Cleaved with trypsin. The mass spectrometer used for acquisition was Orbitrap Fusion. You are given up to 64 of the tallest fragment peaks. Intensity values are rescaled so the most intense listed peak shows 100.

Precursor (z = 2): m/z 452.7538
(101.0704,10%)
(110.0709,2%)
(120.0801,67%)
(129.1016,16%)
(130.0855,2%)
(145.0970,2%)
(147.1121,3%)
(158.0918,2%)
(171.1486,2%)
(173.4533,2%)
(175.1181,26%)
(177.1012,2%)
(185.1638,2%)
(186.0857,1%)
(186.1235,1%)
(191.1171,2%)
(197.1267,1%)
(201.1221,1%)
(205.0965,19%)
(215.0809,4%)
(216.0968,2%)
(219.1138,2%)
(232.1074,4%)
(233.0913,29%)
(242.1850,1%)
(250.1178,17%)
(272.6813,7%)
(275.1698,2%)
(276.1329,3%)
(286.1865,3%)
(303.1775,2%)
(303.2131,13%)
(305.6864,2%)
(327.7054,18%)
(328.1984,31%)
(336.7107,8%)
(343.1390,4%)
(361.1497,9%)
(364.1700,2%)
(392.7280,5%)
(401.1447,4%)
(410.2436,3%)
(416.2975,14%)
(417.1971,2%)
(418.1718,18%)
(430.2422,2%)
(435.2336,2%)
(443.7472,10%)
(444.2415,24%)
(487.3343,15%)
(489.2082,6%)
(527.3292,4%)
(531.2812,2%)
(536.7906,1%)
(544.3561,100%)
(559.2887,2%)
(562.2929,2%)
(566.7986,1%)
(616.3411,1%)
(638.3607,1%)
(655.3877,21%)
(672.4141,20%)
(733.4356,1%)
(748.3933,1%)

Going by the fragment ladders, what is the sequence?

At charge 2+, a precursor m/z of 452.7538 gives a neutral mass of 903.493 Da.

From a start of water plus a proton (19.018), the y ions read from the C-terminal end:
y1 175.1181: +156.1003 = R
y2 303.2131: +128.0950 = K
y3 416.2975: +113.0844 = L/I
y4 487.3343: +71.0368 = A
y5 544.3561: +57.0218 = G
y6 672.4141: +128.0580 = Q
Last y ion to whole peptide (MH+): 232.09 = a mass that would fit M + T

Series: b; read from: N-terminus; start: a proton (1.007):
b2 233.0913: +232.0840 = a mass that would fit M + T
b3 361.1497: +128.0584 = Q
b4 418.1718: +57.0221 = G
b5 489.2082: +71.0364 = A
The gap from the last b ion to the whole peptide (MH+, less water) is 397.28, which corresponds to residues not identified by this step

Together the steps give [gap 232.0840]QGALKR, with each open stretch written as its mass. L is written for L/I.

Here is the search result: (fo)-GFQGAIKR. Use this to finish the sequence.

(fo)-GF accounts for the 232.0840 gap (calc. 232.085).
The peptide's calculated mass is 903.493 Da.

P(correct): 90%
Fragment annotation: [(544.3561, "y5+"), (120.0801, "imm. F"), (328.1984, "y6-NH3++"), (233.0913, "b2+"), (175.1181, "y1+"), (444.2415, "prec-NH3++"), (655.3877, "y6-NH3+"), (672.4141, "y6+"), (205.0965, "a2+"), (418.1718, "b4+"), (487.3343, "y4+"), (416.2975, "y3+"), (303.2131, "y2+"), (443.7472, "prec-H2O++"), (101.0704, "imm. Q"), (361.1497, "b3+"), (336.7107, "y6++"), (272.6813, "y5++"), (489.2082, "b5+"), (343.1390, "b3-H2O+"), (527.3292, "y5-NH3+"), (401.1447, "b4-NH3+"), (215.0809, "b2-H2O+"), (276.1329, "internal-FQ"), (286.1865, "y2-NH3+"), (410.2436, "y7++"), (158.0918, "y1-NH3+"), (186.0857, "internal-QG"), (242.1850, "internal-IK")]